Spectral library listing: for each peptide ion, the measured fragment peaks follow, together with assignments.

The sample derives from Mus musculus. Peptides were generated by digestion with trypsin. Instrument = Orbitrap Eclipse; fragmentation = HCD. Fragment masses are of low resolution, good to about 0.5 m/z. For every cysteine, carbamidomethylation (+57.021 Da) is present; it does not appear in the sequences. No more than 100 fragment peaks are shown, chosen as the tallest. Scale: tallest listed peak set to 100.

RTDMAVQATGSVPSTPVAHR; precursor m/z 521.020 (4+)
- 185.15 | 16
- 191.12 | 11
- 199.20 | 10
- 204.15 | 19
- 211.17 | 14
- 217.14 | 31
- 228.14 | 12
- 235.16 | 45
- 236.19 | 15
- 244.07 | 10
- 245.08 | 15
- 246.11 | 10
- 256.22 | 38
- 263.13 | 43
- 264.10 | 10
- 281.08 | 19
- 282.14 | 13
- 283.07 | 28
- 285.22 | 23
- 290.42 | 20
- 299.12 | 34
- 300.12 | 20
- 301.09 | 36
- 302.15 | 17
- 304.74 | 10
- 327.24 | 31
- 335.22 | 16
- 337.88 | 15 = b(6)²⁺
- 356.41 | 23
- 360.12 | 14
- 369.22 | 10
- 370.26 | 14
- 383.16 | 11 = y(3)
- 392.28 | 11
- 398.23 | 22
- 399.24 | 13
- 401.44 | 10
- 415.05 | 21
- 417.18 | 53
- 427.27 | 11
- 432.94 | 46
- 434.16 | 16
- 442.84 | 63
- 443.52 | 23
- 448.24 | 18
- 450.41 | 27
- 469.21 | 19
- 482.32 | 15 = y(4)
- 498.19 | 12
- 499.55 | 10
- 502.27 | 27
- 503.15 | 11
- 504.22 | 24 = b(4)
- 512.56 | 22
- 515.32 | 16
- 527.92 | 36
- 573.33 | 35
- 575.22 | 70 = b(5)
- 576.27 | 27 = b(5) iso1
- 579.37 | 33 = y(5)
- 580.41 | 10 = y(5) iso1
- 585.58 | 32
- 591.12 | 10
- 608.28 | 47
- 625.20 | 12
- 640.90 | 38
- 641.78 | 20
- 644.42 | 58
- 646.16 | 12
- 649.65 | 18
- 650.28 | 50
- 650.96 | 21
- 674.36 | 41 = b(6)
- 675.30 | 20 = b(6) iso1
- 676.18 | 11
- 682.24 | 10
- 686.75 | 21
- 694.30 | 28
- 695.22 | 11
- 696.10 | 12
- 698.74 | 10
- 707.20 | 25
- 707.95 | 71
- 712.31 | 33
- 715.50 | 85
- 719.54 | 17
- 737.35 | 42
- 738.37 | 11
- 786.50 | 100
- 802.48 | 14 = b(7)
- 807.29 | 10
- 823.39 | 10
- 825.32 | 10
- 864.42 | 51 = y(8)
- 865.34 | 47
- 866.38 | 19
- 884.43 | 76
- 885.44 | 65
- 886.45 | 10
- 899.69 | 13
Estimated confidence: 0.98